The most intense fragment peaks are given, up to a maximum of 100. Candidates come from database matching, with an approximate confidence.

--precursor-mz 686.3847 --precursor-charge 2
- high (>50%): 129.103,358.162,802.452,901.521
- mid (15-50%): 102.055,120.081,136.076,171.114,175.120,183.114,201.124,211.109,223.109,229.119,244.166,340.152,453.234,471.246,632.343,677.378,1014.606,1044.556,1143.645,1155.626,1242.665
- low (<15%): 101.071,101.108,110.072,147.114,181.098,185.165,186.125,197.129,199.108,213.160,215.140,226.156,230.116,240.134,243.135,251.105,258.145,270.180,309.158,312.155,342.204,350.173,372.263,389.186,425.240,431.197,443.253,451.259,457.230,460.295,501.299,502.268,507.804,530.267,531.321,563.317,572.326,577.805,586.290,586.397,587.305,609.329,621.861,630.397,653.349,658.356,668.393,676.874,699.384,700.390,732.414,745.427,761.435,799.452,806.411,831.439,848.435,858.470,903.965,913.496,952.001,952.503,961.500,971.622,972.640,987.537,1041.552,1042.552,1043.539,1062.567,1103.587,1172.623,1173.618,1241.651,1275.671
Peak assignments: 147.114 = y1, 244.166 = y2, 372.263 = y3, 501.299 = y4, 632.343 = y5, 745.427 = y6, 802.452 = y7, 901.521 = y8, 451.259 = y8^2, 1014.606 = y9, 507.804 = y9^2, 1143.645 = y10, 572.326 = y10^2, 621.861 = y11^2, 229.119 = b2, 358.162 = b3, 471.246 = b4, 129.103 = y1-H2O, 226.156 = y2-H2O, 563.317 = y10-H2O^2, 211.109 = b2-H2O, 340.152 = b3-H2O, 453.234 = b4-H2O, 609.329 = b6-H2O, 102.055 = a1, 201.124 = a2, 443.253 = a4, 677.378 = precursor-H2O^2, 171.114 = int GL, 185.165 = int IV-CO, 213.160 = int IV, 215.140 = int EI-CO, 240.134 = int EK-H2O, 243.135 = int EI, 258.145 = int EK, 270.180 = int IVG, 342.204 = int VEI, 389.186 = int MEK, 431.197 = int GLME, 502.268 = int LMEK, 101.108 = Imm-K
Candidates, best first:
#1 EVEIVGLMEKPK (99%)
Mods: none
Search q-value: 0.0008
Neutral mass: 1370.755 Da
Peptide ends: one end was not made by the enzyme
Stretches of unproven order: none

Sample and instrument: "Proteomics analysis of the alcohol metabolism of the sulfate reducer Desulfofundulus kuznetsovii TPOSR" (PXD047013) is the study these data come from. The sample derives from Desulfofundulus sp. TPOSR. Experimental condition: strain: TPOSR (DSM 110707); genome: GCF_011393055.1; material: cells; treatment: lactate (20 mM) as electron donor; time: mid-exponential phase. Protease: trypsin. Fragmentation by HCD; spectra measured on Orbitrap Exploris 480.